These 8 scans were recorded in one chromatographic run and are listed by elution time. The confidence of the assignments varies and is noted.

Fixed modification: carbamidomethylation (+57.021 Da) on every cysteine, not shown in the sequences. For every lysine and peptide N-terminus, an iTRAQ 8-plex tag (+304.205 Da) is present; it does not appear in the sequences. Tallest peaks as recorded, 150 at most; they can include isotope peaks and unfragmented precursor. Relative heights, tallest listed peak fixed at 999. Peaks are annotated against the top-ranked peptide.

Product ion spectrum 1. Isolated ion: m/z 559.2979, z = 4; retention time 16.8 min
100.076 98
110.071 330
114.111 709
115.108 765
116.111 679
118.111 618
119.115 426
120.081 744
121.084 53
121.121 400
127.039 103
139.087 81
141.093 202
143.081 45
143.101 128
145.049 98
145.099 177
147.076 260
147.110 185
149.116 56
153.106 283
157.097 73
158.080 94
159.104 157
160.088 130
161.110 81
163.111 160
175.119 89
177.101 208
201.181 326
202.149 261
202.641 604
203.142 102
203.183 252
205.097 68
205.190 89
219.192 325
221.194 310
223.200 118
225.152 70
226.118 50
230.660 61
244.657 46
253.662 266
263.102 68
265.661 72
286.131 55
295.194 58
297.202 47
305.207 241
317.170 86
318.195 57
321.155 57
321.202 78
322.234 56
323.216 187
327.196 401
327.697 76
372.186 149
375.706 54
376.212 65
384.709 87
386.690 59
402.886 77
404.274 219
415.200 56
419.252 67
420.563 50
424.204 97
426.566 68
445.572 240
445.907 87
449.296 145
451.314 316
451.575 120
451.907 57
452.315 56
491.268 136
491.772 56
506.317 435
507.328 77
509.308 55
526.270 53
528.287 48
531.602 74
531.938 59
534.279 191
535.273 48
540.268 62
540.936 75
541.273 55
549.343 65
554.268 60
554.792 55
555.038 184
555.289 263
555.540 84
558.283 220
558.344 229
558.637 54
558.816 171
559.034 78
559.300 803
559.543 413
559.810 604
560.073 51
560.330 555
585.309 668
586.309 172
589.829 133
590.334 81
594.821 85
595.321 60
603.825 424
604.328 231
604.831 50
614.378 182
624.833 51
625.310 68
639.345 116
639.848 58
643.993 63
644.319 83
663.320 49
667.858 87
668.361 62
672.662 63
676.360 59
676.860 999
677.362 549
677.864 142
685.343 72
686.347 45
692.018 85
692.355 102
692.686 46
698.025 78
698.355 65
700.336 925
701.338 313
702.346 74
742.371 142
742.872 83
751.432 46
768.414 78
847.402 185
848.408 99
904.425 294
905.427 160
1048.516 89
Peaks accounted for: 110.071 immonium H | 114.111 reporter | 115.108 reporter | 116.111 reporter | 118.111 reporter | 119.115 reporter | 121.121 reporter | 419.252 b1 | 451.314 y1 | 452.315 y1 13C | 534.279 b2 | 540.936 b8+++ | 541.273 b8+++ 13C | 554.792 p-H2O++++ | 555.038 p-NH3++++ | 555.289 p-NH3++++ 13C | 555.540 p-NH3++++ 13C2 | 614.378 y2 | 663.320 b3 | 685.343 b6++ | 742.371 b7++ | 742.872 b7++ 13C | 751.432 y3
Suggested sequence: NDENCKNHYK
Confidence: 75%

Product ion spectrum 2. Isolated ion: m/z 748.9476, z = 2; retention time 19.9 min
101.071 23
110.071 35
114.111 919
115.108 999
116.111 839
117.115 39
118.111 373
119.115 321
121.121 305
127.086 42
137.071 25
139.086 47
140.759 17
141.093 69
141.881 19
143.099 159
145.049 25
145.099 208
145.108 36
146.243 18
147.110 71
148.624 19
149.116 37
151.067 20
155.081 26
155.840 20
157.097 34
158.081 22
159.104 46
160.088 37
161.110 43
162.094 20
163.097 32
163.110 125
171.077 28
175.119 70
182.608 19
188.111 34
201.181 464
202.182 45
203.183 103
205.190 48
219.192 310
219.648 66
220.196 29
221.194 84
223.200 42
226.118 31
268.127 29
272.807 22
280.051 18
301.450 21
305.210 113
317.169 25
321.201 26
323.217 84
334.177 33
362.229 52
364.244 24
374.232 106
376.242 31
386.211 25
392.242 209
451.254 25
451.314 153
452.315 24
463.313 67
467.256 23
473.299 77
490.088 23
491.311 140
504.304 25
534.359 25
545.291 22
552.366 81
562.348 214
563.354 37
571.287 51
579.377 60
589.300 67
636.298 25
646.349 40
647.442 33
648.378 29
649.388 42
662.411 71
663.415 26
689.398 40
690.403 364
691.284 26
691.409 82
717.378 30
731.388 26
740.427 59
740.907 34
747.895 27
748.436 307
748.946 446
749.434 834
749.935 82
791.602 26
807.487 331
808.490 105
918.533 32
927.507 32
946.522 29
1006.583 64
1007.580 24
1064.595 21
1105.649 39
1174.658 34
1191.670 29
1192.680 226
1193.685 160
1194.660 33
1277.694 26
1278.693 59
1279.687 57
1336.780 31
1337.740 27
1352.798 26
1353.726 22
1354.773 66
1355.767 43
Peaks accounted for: 101.071 immonium Q | 114.111 reporter | 115.108 reporter | 116.111 reporter | 117.115 reporter | 118.111 reporter | 119.115 reporter | 121.121 reporter | 305.210 tag ion | 364.244 a1 | 392.242 b1 | 451.314 y1 | 452.315 y1 13C | 463.313 a2 | 473.299 b2-H2O | 491.311 b2 | 534.359 a3 | 552.366 y2 | 562.348 b3 | 563.354 b3 13C | 662.411 a4 | 663.415 a4 13C | 690.403 b4 | 691.409 b4 13C | 740.427 p-NH3++ | 748.946 p++ | 807.487 y5 | 808.490 y5 13C | 918.533 y6-NH3 | 927.507 b7-H2O | 1006.583 y7 | 1007.580 y7 13C | 1105.649 y8
Suggested sequence: SVAQPSATK
Confidence: 65%

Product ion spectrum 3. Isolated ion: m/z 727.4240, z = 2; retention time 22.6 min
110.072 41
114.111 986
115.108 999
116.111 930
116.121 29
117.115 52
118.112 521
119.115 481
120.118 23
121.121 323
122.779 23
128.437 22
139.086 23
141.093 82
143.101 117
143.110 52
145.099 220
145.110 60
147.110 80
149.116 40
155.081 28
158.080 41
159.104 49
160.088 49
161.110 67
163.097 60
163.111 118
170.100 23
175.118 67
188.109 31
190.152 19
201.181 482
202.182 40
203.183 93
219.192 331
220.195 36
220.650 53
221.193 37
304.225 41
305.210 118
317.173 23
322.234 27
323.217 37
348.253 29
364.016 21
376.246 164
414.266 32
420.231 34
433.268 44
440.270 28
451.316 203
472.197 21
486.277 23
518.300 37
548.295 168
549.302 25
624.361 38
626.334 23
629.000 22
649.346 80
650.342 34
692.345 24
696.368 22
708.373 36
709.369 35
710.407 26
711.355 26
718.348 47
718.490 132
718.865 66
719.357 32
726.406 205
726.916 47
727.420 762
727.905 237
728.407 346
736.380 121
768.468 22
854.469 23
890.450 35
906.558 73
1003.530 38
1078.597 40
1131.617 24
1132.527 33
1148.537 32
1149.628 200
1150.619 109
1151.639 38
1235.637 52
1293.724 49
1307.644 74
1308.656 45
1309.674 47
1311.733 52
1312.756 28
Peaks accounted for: 114.111 reporter | 115.108 reporter | 116.111 reporter | 116.121 reporter | 117.115 reporter | 118.112 reporter | 119.115 reporter | 120.118 reporter | 121.121 reporter | 305.210 tag ion | 348.253 a1 | 376.246 b1 | 433.268 b2 | 451.316 y1 | 548.295 b3 | 549.302 b3 13C | 649.346 b4 | 727.420 p++ | 736.380 b5 | 890.450 b7 | 906.558 y6 | 1003.530 b8 | 1078.597 y8
Suggested sequence: AGDTSPGLK
Confidence: 85%
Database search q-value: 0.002

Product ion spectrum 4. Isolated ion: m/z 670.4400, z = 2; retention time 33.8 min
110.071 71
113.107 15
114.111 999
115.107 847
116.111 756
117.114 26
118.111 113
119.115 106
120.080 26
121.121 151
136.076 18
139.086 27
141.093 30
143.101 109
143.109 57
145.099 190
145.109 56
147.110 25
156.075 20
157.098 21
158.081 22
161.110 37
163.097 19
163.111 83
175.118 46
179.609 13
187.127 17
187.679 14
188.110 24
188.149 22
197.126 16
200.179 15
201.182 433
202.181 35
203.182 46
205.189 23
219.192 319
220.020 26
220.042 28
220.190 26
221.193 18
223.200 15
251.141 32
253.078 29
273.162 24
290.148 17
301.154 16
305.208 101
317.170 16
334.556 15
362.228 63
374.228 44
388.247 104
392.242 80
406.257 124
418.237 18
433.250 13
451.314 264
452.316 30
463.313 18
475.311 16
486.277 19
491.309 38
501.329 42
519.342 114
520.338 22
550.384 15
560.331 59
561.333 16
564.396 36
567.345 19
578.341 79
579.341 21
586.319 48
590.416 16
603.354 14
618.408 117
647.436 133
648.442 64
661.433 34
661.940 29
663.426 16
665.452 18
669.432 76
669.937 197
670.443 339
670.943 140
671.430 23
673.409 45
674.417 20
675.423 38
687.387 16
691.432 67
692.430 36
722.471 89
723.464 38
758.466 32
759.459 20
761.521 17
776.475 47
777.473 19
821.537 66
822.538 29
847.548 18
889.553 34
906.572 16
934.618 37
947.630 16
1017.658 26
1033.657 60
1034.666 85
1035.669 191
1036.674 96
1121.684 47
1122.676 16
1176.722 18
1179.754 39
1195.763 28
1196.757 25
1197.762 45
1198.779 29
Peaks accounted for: 113.107 reporter | 114.111 reporter | 115.107 reporter | 116.111 reporter | 117.114 reporter | 118.111 reporter | 119.115 reporter | 121.121 reporter | 305.208 tag ion | 406.257 b1 | 451.314 y1 | 452.316 y1 13C | 501.329 b2-H2O | 519.342 b2 | 564.396 y2 | 590.416 a3 | 618.408 b3 | 647.436 y3-H2O | 648.442 y3-H2O 13C | 661.433 p-H2O++ | 661.940 p-H2O++ 13C | 665.452 y3 | 675.423 b4 | 722.471 y4 | 758.466 b5-H2O | 776.475 b5 | 777.473 b5 13C | 821.537 y5 | 822.538 y5 13C | 889.553 b6 | 934.618 y6
Suggested sequence: TIVGTIK
Confidence: 85%
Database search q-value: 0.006

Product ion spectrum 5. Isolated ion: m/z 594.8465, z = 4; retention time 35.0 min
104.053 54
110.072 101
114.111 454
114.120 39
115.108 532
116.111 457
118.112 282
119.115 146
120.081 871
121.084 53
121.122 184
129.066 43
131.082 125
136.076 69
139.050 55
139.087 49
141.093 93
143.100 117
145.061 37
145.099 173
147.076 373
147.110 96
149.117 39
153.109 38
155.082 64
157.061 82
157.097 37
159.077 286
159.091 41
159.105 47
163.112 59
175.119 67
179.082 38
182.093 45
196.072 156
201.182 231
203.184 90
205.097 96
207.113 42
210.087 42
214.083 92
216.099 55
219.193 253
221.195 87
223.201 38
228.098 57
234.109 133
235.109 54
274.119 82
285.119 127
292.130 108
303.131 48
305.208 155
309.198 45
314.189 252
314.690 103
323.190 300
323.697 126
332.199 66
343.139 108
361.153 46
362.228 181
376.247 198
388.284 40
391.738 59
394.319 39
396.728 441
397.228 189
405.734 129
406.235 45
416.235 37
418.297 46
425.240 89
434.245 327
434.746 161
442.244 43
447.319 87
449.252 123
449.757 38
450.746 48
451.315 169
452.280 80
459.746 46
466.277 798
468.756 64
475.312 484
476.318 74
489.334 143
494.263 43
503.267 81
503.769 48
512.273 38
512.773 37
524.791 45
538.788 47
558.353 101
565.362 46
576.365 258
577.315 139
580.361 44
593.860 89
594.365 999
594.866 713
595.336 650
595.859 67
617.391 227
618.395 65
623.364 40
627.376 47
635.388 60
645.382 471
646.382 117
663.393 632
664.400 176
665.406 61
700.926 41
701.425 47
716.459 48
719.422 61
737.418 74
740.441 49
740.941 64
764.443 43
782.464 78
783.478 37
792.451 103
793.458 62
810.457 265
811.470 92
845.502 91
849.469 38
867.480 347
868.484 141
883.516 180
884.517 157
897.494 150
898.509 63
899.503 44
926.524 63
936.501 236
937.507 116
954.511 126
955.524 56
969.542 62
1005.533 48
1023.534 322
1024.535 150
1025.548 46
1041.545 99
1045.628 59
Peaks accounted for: 104.053 immonium M | 114.111 reporter | 114.120 reporter | 115.108 reporter | 116.111 reporter | 118.112 reporter | 119.115 reporter | 121.122 reporter | 136.076 immonium Y | 376.247 b1 | 449.252 y5++ | 449.757 y5++ 13C | 451.315 y1 | 489.334 b2 | 580.361 y2 | 617.391 b3 | 618.395 b3 13C | 700.926 y7++ | 701.425 y7++ 13C | 716.459 b4 | 740.441 b8++ | 740.941 b8++ 13C | 845.502 b5 | 897.494 y5
Suggested sequence: ALQVEMAKPGYEK
Confidence: 90%
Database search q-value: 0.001

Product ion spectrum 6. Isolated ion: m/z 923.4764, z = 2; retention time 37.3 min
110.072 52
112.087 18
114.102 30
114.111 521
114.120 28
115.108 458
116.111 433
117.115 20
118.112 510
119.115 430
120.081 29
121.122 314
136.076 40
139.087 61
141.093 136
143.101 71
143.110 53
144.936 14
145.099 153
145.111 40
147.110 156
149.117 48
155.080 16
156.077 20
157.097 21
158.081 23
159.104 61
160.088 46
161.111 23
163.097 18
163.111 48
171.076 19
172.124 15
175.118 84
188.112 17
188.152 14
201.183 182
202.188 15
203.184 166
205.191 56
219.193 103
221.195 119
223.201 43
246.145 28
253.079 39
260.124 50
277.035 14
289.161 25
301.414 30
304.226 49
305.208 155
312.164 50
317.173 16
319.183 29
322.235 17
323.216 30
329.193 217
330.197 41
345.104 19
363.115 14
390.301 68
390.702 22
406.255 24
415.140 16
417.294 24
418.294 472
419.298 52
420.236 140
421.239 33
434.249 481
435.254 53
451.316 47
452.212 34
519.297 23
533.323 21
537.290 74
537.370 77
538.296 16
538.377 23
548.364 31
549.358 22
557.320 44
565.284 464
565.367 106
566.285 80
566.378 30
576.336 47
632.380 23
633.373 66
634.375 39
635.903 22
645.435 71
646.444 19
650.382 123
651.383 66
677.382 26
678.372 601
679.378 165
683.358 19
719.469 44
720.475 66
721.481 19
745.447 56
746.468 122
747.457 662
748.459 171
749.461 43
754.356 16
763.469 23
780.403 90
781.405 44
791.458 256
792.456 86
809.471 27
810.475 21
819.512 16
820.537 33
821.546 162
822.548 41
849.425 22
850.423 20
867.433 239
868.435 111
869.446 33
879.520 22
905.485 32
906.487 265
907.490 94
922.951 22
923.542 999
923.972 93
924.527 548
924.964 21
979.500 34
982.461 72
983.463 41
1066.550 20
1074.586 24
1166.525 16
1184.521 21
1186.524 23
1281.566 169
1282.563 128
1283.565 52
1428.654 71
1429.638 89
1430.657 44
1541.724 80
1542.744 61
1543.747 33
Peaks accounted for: 112.087 immonium R-NH3 | 114.102 reporter | 114.111 reporter | 114.120 reporter | 115.108 reporter | 116.111 reporter | 117.115 reporter | 118.112 reporter | 119.115 reporter | 121.122 reporter | 175.118 y1 | 312.164 y3-NH3 | 329.193 y3 | 330.197 y3 13C | 390.301 a1 | 390.702 y7++ | 418.294 b1 | 419.298 b1 13C | 452.212 int PPQE | 537.370 a2 | 538.377 a2 13C | 565.367 b2 | 683.358 y6 | 780.403 y7 | 781.405 y7 13C | 849.425 y8-H2O | 850.423 y8-H2O 13C | 867.433 y8 | 868.435 y8 13C | 869.446 y8 13C2 | 979.500 b6 | 982.461 y9 | 983.463 y9 13C | 1066.550 b7 | 1166.525 y11-H2O | 1184.521 y11 | 1281.566 y12 | 1282.563 y12 13C | 1283.565 y12 13C2 | 1428.654 y13
Suggested sequence: LFPSDDSPPQEPGR
Confidence: 85%
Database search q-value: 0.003

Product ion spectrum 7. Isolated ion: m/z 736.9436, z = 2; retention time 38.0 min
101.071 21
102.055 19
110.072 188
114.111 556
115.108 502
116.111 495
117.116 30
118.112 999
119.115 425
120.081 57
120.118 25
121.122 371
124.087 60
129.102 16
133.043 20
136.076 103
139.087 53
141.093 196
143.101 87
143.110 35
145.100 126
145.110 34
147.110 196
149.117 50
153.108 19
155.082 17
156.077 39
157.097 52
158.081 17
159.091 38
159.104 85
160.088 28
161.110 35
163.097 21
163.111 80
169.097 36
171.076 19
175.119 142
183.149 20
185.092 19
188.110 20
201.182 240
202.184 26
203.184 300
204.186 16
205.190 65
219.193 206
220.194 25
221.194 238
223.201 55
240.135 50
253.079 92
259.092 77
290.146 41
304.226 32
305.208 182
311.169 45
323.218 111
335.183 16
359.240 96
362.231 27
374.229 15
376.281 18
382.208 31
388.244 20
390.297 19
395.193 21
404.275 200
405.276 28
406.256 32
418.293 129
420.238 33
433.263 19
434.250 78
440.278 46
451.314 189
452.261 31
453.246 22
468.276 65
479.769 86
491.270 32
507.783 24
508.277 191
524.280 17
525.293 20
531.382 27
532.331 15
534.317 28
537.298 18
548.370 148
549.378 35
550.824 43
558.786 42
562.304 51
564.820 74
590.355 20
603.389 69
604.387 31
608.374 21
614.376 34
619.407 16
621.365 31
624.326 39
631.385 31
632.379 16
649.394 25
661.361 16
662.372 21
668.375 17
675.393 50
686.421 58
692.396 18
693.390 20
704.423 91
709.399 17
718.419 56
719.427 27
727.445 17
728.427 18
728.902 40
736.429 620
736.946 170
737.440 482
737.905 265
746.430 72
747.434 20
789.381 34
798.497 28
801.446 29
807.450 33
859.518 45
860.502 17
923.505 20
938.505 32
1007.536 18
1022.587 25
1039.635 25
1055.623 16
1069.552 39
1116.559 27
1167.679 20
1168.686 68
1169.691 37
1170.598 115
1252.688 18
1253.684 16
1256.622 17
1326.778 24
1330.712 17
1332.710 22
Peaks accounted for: 102.055 immonium E | 114.111 reporter | 115.108 reporter | 116.111 reporter | 117.116 reporter | 118.112 reporter | 119.115 reporter | 120.118 reporter | 121.122 reporter | 136.076 immonium Y | 305.208 tag ion | 406.256 a1 | 434.250 b1 | 451.314 y1 | 491.270 b2 | 534.317 a3 | 562.304 b3 | 614.376 y2 | 675.393 b4 | 728.427 p-NH3++ | 736.946 p++ | 746.430 b5 | 747.434 b5 13C | 798.497 y4 | 859.518 b6 | 1039.635 y7
Suggested sequence: EGALALYK
Confidence: 85%
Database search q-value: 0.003

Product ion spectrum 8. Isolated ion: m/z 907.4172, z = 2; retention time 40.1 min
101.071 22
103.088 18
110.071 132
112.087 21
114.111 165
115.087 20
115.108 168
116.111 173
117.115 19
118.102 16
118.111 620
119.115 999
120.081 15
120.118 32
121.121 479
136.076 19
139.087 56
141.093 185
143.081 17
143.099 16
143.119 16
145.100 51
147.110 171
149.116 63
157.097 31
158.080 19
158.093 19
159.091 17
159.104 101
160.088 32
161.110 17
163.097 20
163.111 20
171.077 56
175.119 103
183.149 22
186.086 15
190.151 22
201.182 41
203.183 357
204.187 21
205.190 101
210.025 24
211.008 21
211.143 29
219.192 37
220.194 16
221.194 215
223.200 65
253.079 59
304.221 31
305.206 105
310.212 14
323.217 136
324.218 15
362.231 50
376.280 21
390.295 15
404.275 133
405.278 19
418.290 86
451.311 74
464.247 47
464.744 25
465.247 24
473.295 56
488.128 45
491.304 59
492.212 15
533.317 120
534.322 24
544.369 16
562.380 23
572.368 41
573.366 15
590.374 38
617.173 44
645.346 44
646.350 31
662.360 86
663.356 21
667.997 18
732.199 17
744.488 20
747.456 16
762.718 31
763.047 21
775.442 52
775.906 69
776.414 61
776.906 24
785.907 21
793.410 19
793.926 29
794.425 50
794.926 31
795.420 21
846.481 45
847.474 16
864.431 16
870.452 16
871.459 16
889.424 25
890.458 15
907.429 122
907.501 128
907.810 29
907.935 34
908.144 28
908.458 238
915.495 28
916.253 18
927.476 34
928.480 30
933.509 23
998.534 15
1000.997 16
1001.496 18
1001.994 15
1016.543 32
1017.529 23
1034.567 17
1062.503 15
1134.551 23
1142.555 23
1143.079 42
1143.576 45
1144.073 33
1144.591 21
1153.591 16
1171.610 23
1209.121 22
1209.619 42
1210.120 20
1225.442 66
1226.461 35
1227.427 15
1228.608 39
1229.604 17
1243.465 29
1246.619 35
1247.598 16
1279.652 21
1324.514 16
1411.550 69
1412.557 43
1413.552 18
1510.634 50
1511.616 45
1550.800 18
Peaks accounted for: no assignments
Suggested sequence: no reliable match

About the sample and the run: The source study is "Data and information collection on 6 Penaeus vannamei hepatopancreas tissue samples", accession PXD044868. Sample organism: Penaeus vannamei. Experimental condition: material: hepatopancreas; treatment: white spot syndrome virus infection; time: 12 h post infection. Digestion: trypsin. The spectra were recorded on Q Exactive HF.